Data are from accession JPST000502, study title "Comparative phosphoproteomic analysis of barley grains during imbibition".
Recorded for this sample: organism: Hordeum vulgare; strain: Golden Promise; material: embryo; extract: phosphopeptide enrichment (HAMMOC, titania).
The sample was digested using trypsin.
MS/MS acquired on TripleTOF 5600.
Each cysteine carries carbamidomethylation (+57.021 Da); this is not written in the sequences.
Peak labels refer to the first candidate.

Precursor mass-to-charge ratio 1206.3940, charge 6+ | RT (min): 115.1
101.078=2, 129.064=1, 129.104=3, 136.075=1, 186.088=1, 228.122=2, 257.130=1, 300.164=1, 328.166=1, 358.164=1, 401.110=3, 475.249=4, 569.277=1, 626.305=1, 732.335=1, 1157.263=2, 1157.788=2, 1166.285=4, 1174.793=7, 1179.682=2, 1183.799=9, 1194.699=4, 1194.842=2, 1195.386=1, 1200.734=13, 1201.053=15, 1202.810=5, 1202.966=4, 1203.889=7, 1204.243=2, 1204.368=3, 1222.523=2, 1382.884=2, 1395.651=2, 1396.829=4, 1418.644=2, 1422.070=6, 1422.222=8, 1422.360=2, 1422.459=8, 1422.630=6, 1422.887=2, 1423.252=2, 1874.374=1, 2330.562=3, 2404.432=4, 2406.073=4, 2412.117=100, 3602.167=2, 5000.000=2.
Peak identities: none made
Sequence: not identified
Precursor neutral mass: 7232.320 Da